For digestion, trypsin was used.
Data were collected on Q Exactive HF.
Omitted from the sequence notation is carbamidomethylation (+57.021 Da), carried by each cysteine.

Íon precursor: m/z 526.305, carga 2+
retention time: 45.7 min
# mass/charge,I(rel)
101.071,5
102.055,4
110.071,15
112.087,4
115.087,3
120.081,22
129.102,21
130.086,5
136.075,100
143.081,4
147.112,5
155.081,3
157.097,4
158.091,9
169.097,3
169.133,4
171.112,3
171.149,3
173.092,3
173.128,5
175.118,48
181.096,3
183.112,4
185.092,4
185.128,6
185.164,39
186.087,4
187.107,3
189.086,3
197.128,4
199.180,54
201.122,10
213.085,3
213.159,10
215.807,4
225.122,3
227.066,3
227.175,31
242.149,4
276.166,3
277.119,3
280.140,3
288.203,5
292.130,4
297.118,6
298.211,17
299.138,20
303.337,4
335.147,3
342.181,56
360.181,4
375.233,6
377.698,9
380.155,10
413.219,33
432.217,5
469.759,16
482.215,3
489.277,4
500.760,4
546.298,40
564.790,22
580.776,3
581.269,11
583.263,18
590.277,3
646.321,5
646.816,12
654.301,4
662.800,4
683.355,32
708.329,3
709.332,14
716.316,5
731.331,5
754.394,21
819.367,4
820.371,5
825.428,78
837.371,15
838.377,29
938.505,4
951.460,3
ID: IIAAHGNSLR, probability 0.99
Modifications: none; Formula: C45H78N16O13; Bond coverage: 9 of 9; Cleavage: one end was not made by the enzyme
Fragment ions: H immonium at 110.071, R-17 immonium at 112.087, int(AA-28) at 115.087, int(AA) at 143.081, y(1)-17 at 158.091, int(SL-28) at 173.128, y(1) at 175.118, int(SL-18) at 183.112, int(IA) at 185.128, a(2) at 199.180, int(SL) at 201.122, b(2) at 227.175, int(AAH) at 280.140, y(2) at 288.203, b(3) at 298.211, y(6)^2 at 342.181, y(3) at 375.233, y(7)^2 at 377.698, y(8)^2 at 413.219, y(9)^2 at 469.759, y(4) at 489.277, y(5) at 546.298, y(6) at 683.355, y(7) at 754.394, y(8) at 825.428, y(9) at 938.505